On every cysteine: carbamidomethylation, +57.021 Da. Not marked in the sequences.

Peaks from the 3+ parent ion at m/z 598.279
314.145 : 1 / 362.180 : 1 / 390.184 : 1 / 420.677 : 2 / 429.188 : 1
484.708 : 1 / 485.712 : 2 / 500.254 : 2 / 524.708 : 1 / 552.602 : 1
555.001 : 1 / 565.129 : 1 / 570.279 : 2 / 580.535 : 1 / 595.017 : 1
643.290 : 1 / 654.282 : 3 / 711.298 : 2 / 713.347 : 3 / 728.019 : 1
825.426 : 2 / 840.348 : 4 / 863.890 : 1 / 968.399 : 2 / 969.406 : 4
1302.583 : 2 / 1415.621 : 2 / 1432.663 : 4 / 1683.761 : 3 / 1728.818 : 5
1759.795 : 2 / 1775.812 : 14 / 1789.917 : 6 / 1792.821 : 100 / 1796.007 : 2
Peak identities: 500.254 is y4, 825.426 is y7, 570.279 is y10^2, 362.180 is b2, 654.282 is b4, 711.298 is b5, 840.348 is b6, 420.677 is b6^2, 968.399 is b7, 484.708 is b7^2, 643.290 is y11-NH3^2, 1792.821 is p
Peptide call: M[+15.9949]K[+86.0368]EYGEQIDPSTHR (prob. 35%)

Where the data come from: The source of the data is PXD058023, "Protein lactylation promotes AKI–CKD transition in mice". Source organism: Mus musculus. Conditions of this sample: material: kidney. Proteolysis was carried out with trypsin. Data acquired on timsTOF Pro. Peaks come from MaxQuant's processed lists, in which most multiply charged fragments are given as 1+.